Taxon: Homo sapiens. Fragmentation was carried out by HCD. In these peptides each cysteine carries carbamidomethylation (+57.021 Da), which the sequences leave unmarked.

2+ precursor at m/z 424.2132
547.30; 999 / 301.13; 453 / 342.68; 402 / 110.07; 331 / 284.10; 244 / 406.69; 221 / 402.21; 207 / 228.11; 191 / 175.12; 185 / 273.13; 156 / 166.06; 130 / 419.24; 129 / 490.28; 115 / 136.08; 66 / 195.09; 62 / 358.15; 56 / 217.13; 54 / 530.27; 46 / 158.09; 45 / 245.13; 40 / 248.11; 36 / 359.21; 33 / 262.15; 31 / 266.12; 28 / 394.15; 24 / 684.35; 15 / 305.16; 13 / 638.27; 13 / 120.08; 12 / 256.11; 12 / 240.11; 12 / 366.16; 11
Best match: YHGAPFR 99%
PTMs: none
Elemental formula: C40H54N12O9
Monoisotopic mass: 846.4137 Da
Error: -2.2 ppm
Explained intensity: 78%
Protein match: Guanidino acid hydrolase, mitochondrial (AGMAT, Q9BSE5)
Order taken from the database: P5-F6
Marked peaks: 110.07 is imm. H; 120.08 is imm. F; 136.08 is imm. Y; 158.09 is y1-NH3; 175.12 is y1; 195.09 is internal HG; 217.13 is internal PF-CO; 245.13 is internal PF; 266.12 is internal HGA; 273.13 is a2; 301.13 is b2; 305.16 is y2-NH3; 342.68 is y6++; 358.15 is b3; 402.21 is y3-NH3; 419.24 is y3; 490.28 is y4; 530.27 is y5-NH3; 547.30 is y5; 684.35 is y6